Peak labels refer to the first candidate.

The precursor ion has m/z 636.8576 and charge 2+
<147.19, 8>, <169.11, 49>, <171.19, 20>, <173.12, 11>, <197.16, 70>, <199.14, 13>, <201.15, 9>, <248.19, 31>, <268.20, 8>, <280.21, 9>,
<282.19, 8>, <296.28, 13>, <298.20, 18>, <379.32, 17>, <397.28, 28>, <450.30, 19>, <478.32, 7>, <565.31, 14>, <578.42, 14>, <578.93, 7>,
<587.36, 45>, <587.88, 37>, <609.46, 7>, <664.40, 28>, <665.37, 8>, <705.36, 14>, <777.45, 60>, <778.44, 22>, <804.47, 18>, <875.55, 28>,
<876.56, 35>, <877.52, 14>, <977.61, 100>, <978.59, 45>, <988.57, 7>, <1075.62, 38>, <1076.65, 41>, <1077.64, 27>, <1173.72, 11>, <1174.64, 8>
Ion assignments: [(977.61, "y9"), (197.16, "b2"), (777.45, "y7"), (169.11, "a2"), (978.59, "y9 isotope"), (587.36, "y11++"), (1076.65, "y10"), (876.56, "y8"), (248.19, "y2"), (397.28, "b4"), (664.40, "y6"), (1077.64, "y10 isotope"), (778.44, "y7 isotope"), (450.30, "y4"), (379.32, "b4-H2O"), (578.42, "y11-H2O++"), (565.31, "y5"), (877.52, "y8 isotope"), (296.28, "b3"), (1173.72, "y11"), (268.20, "a3"), (665.37, "y6 isotope"), (1174.64, "y11 isotope"), (147.19, "y1"), (609.46, "b6"), (478.32, "b5-H2O")]
Best hit: VPVTVIVDSDTK (99%)
Modifications: none
Calculated mass: 1271.6973 Da
Precursor error: +2.6 ppm
Backbone bonds with an ion: 10 of 11
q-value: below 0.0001
From protein: Large ribosomal subunit protein uL11 (rpl11, A9A582)
Taxon: Nitrosopumilus maritimus
Precursor neutral mass: 1271.701 Da
Order taken from the database: S9-D10

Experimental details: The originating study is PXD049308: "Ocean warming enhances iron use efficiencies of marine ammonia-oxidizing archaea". The sample originates from Nitrosopumilus maritimus SCM1. Sample details: strain: SCM1; material: whole cells; medium: trace metal clean medium with 1 mM ammonia. The digestion used trypsin. Mass spectrometer: Orbitrap Fusion. The fragment scans are low resolution (about ±0.5 m/z).